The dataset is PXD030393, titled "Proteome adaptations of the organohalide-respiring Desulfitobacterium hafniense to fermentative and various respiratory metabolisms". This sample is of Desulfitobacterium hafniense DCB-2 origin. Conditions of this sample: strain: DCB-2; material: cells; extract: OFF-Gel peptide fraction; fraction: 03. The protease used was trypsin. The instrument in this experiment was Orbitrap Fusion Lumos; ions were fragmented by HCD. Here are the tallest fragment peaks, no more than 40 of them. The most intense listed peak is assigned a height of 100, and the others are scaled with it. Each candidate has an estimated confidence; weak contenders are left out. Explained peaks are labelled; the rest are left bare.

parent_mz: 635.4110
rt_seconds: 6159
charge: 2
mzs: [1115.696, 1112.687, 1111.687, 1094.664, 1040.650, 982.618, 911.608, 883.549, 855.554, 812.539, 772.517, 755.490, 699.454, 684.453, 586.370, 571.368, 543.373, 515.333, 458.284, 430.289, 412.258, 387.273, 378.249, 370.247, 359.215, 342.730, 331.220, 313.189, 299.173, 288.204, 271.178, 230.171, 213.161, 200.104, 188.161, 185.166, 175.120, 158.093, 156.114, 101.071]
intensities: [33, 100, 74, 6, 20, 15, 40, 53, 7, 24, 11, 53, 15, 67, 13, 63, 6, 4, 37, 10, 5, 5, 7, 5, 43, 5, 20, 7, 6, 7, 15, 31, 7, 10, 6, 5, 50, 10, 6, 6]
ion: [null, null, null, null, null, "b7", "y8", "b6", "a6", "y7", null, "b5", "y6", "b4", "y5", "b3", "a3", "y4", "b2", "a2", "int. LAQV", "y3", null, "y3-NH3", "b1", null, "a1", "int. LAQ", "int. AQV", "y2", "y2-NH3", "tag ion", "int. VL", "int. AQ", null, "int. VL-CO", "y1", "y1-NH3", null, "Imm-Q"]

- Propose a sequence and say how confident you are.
    [TMT6plex]-EVLLAQVLR, probability 99%